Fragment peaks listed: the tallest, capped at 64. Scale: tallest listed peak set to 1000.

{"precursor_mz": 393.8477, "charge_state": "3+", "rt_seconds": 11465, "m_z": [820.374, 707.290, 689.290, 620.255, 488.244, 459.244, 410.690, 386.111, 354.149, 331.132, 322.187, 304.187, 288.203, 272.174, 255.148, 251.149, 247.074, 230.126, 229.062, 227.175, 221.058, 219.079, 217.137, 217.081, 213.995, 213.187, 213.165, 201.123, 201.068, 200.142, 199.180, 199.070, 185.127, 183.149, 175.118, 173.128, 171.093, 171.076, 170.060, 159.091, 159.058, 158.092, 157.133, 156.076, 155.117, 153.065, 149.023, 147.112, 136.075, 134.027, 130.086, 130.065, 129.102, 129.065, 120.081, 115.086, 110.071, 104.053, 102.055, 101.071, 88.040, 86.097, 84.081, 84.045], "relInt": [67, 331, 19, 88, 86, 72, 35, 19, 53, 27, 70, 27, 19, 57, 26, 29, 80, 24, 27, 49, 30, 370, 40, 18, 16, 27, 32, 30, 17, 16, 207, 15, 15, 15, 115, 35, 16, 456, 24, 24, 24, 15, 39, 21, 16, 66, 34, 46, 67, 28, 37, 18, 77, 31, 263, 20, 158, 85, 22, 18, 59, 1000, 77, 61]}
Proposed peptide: DMLLSC(cm)HFR, probability 0.99
Modified residues: carboxymethylation on C6
Formula: C50H78N14O15S2
Precursor error: +0.0 ppm
Explained intensity: 65%
What each peak is:
86.10 → imm(L/I)
88.04 → a1
104.05 → imm(M)
110.07 → imm(H)
120.08 → imm(F)
158.09 → y1-NH3
173.13 → int. LS-CO
175.12 → y1
199.18 → int. LL-CO
201.12 → int. LS
219.08 → a2
227.18 → int. LL
229.06 → b2-H2O
230.13 → y3(2+)
247.07 → b2
322.19 → y2
354.15 → y5(2+)
386.11 → int. SC(cm)H
410.69 → y6(2+)
459.24 → y3
620.26 → y4
707.29 → y5
820.37 → y6

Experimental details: Species listed for the study: Callithrix jacchus and Mus musculus. The study tracks how the protein composition of the postsynaptic density changes during brain development in mice (2 to 12 weeks) and common marmosets (0 to 24 months) using label-free proteomics of purified postsynaptic density fractions. This dataset holds a single marmoset brain run, so it supports no within-dataset comparison. Sample details: health: normal; time: adult; extract: postsynaptic density fraction. The peptides come from proteins digested with trypsin. These are HCD spectra acquired on Q Exactive HF-X.